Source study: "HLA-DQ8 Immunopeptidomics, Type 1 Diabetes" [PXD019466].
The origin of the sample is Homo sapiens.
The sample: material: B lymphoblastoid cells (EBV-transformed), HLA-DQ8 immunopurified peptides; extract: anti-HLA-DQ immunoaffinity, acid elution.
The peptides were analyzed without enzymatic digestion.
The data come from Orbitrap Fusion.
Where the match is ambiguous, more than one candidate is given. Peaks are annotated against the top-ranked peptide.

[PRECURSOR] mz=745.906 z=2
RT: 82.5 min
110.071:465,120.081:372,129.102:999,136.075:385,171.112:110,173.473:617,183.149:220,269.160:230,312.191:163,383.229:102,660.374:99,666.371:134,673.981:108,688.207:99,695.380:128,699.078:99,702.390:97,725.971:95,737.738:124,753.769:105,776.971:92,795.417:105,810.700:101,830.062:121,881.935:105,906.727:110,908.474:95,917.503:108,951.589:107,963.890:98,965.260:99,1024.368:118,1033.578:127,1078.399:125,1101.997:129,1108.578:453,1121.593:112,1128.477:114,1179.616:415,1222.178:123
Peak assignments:
269.160: y2
666.371: y5
795.417: y6
1108.578: y9
1179.616: y10
695.380: y12++
312.191: b3
383.229: b4
171.112: a2
110.071: immonium H
120.081: immonium F
Plausible peptides:
* TPIAAEIEHFIHI, probability 0.75
* TPIAAEIEHFIHL, probability 0.25